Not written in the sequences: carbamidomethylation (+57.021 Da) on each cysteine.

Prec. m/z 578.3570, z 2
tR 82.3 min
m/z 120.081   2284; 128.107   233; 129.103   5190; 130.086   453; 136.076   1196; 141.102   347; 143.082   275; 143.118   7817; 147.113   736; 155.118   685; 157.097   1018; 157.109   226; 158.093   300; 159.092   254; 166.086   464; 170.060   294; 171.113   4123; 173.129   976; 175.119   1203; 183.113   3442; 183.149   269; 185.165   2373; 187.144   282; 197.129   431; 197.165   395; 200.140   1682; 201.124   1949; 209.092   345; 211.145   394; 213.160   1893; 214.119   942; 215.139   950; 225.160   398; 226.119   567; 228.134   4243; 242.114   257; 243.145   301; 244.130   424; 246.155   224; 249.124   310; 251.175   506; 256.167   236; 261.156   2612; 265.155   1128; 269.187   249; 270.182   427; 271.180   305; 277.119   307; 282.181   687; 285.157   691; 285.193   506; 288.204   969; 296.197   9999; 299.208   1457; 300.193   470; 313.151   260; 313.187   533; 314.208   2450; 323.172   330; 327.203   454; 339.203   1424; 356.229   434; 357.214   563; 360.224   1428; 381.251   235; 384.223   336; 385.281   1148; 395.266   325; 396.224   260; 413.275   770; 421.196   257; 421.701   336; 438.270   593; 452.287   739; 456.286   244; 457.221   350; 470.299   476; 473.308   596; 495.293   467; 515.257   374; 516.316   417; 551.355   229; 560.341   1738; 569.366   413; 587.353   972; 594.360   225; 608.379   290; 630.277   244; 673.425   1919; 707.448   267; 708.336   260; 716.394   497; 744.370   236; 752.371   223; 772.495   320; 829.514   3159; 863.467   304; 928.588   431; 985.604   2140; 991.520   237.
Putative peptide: AVGVGVLSLVNK [0.99]
PTMs: none
Mass error: -2.5 ppm
Intensity explained: 59%
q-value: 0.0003
Measured neutral mass: 1154.699 Da
Fragment ions: y1-H2O (129.10), y1-NH3 (130.09), a2 (143.12), y1 (147.11), b2 (171.11), a3 (200.14), internal-GVG (214.12), b3 (228.13), y2-H2O (243.15), y2-NH3 (244.13), internal-VGV (256.17), y2 (261.16), internal-GVL (270.18), internal-VLS-H2O (282.18), internal-LSL-H2O (296.20), a4 (299.21), internal-VLS (300.19), internal-VGVG (313.19), internal-LSL (314.21), b4 (327.20), a5 (356.23), internal-GVLS (357.21), y3 (360.22), b5 (384.22), internal-VLSL (413.28), y4-NH3 (456.29), y4 (473.31), y5 (560.34), y6 (673.43), y7 (772.50), y8 (829.51), y9 (928.59), y10 (985.60)
Looks chimeric with: AAVPSGASTGAFEAVELR, charge 3, m/z 578.30; its peaks: b2 (143.08), y1 (175.12), y2 (288.20), b4 (339.20), y4 (516.32), y5 (587.35), y6 (716.39), y7 (863.47), y9 (991.52)

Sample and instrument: Cell pellets lysed by bead beating in TEAB/NaDOC/B-PER, TCA precipitation, reduction, alkylation, trypsin digestion, HLB SPE; nanoLC C18 (EASY-nLC 1200) with Q Exactive Plus Orbitrap, DDA top 10, label-free quantification. Experimental condition: organism: Clostridium kluyveri-dominated enrichment culture; material: cell pellet; medium: mineral medium. Enzyme used for proteolysis: trypsin. Fragmentation technique: HCD.